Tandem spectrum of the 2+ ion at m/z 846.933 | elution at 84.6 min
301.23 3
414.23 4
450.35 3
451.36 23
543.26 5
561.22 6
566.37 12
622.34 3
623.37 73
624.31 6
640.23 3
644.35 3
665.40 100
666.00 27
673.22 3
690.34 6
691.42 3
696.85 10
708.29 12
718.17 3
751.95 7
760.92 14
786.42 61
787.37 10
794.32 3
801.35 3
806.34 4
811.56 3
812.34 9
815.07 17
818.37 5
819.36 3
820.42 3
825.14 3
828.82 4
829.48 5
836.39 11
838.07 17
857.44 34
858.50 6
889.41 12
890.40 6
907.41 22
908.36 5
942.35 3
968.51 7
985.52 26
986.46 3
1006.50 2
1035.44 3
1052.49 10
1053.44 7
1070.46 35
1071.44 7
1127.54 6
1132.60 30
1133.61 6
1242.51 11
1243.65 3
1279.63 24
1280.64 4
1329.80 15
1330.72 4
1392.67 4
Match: TAQIM[Oxidation]FQAYGDK[TMTpro]
Match confidence: near certain, 99%
Calculated mass: 1691.8513 Da
Share of listed intensity explained: 68%
Organism: Homo sapiens
Fragment annotation: 301.23 [b3], 414.23 [b4], 451.36 [y1], 543.26 [b5-H2O], 561.22 [b5], 566.37 [y2], 623.37 [y3], 624.31 [y3 isotope], 690.34 [b6-H2O], 696.85 [y9++], 708.29 [b6], 760.92 [y10++], 786.42 [y4], 787.37 [y4 isotope], 818.37 [b7-H2O], 836.39 [b7], 838.07 [p-H2O++], 857.44 [y5], 858.50 [y5 isotope], 889.41 [b8-H2O], 907.41 [b8], 908.36 [b8 isotope], 968.51 [y6-NH3], 985.52 [y6], 986.46 [y6 isotope], 1052.49 [b9-H2O], 1070.46 [b9], 1071.44 [b9 isotope], 1127.54 [b10], 1132.60 [y7], 1133.61 [y7 isotope], 1242.51 [b11], 1243.65 [b11 isotope], 1279.63 [y8], 1280.64 [y8 isotope], 1392.67 [y9]

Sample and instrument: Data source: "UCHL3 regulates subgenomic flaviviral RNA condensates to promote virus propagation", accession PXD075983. The biological material was derived from Homo sapiens. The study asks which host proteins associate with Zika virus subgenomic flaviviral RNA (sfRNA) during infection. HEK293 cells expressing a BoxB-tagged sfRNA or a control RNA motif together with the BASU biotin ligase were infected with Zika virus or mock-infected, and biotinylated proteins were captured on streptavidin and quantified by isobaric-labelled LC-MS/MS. The sample: strain: HEK293; material: streptavidin pulldown of cell lysate; extract: biotinylated proteins (BASU proximity labelling, streptavidin enrichment); mixed conditions: ZIKV sfRNA-BoxB or control RNA motif, Zika virus or mock infection. Digestion of the proteins employed trypsin. Instrument: Q Exactive HF, CID. Fragment masses are of low resolution, good to about 0.5 m/z.